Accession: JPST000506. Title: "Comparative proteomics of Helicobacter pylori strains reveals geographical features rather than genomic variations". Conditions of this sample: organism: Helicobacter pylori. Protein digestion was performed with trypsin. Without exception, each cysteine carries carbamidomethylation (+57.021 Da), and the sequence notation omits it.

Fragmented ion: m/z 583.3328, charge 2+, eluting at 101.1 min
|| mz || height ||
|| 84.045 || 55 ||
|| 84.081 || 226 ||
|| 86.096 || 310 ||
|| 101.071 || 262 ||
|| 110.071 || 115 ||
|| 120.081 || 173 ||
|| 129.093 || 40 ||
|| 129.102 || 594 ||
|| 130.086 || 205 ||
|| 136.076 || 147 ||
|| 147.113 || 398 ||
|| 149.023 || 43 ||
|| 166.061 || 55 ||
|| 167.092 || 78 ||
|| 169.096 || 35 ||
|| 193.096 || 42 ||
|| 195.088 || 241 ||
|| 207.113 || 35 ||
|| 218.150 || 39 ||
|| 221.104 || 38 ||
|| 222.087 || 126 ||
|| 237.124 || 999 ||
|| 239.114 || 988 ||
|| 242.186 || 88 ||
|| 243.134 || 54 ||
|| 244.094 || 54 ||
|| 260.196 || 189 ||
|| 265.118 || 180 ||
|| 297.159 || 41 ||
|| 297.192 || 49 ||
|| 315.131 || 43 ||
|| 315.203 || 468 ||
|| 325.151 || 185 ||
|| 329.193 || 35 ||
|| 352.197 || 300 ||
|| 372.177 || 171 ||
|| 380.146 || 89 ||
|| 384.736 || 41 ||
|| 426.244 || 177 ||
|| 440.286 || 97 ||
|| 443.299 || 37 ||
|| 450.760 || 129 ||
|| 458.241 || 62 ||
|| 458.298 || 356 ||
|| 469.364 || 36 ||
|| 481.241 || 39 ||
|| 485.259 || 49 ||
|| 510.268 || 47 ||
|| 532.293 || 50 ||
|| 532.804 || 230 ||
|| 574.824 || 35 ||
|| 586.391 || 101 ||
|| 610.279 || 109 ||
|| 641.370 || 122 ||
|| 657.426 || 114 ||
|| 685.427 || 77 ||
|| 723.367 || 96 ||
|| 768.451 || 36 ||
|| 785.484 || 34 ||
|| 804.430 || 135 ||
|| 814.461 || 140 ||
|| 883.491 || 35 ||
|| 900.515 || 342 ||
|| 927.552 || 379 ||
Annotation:
* 147.113 = y1
* 218.150 = y2
* 315.203 = y3
* 443.299 = y4
* 685.427 = y6
* 814.461 = y7
* 927.552 = y8
* 532.804 = y9^2
* 239.114 = b2
* 352.197 = b3
* 481.241 = b4
* 610.279 = b5
* 723.367 = b6
* 129.102 = y1-H2O
* 130.086 = y1-NH3
* 297.192 = y3-H2O
* 221.104 = b2-H2O
* 574.824 = p-NH3^2
* 372.177 = LEE internal
* 485.259 = LEEL internal
* 84.045 = immonium E-H2O
* 84.081 = immonium K-NH3
* 86.096 = immonium L/I
* 110.071 = immonium H
Sequences that fit:
- THLEELKPAK 99%
Mods: none | Elemental formula: C52H88N14O16 | Calculated mass: 1164.6503 Da | Precursor error: +0.7 ppm | Intensity explained: 50% | Bonds covered: 9 of 9